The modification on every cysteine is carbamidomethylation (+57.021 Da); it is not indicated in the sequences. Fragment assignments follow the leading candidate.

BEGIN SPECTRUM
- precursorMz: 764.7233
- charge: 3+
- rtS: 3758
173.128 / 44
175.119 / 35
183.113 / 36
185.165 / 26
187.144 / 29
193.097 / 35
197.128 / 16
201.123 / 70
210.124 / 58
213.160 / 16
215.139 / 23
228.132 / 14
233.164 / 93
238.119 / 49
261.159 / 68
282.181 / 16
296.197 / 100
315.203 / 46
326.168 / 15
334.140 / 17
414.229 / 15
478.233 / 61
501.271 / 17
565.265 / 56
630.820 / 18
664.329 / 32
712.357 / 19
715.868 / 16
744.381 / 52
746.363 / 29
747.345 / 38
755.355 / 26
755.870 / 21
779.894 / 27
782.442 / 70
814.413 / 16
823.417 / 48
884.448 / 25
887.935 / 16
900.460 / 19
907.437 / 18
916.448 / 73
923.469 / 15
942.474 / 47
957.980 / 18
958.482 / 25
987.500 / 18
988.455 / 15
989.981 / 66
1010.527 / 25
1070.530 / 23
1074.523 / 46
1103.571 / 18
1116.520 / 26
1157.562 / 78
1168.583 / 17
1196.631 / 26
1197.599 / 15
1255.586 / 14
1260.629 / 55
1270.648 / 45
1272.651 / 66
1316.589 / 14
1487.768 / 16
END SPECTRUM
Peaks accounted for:
y4: 478.23
y5: 565.27
y6: 664.33
y8: 900.46
y9: 987.50
y10: 1074.52
y12: 1260.63
y12++: 630.82
y14++: 715.87
y15: 1487.77
y15++: 744.38
y16++: 779.89
y17++: 823.42
y18++: 887.94
y19++: 916.45
y20++: 989.98
b2: 201.12
y10-CH4SO: 1010.53
y12-CH4SO: 1196.63
y17-H2O++: 814.41
y19-CH4SO++: 884.45
y19-H2O++: 907.44
y20-CH4SO++: 957.98
b2-H2O: 183.11
b3-H2O: 296.20
a2: 173.13
int(TI-CO): 187.14
int(TI-H2O): 197.13
int(TI): 215.14
int(IF-CO): 233.16
int(IF): 261.16
int(FGE): 334.14
y20-CH4SO++ 13C: 958.48
Top candidate: VTIFGESAGGISVSSHVVSPM(ox)SK (99%)
PTMs: oxidation on M21; Molecular formula: C99H162N26O34S; Theoretical neutral mass: 2291.1467 Da; Precursor error: +0.6 ppm; Intensity explained: 57%; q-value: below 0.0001; Order not shown by the fragments: V1-T2, G10-I11, S12-V13, H16-V17, P20-K23

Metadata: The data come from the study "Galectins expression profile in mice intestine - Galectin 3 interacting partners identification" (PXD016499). Species sampled: Mus musculus. The sample: strain: C57BL/6; material: jejunum enterocytes. Digestion: trypsin. Which fragmentation method? HCD.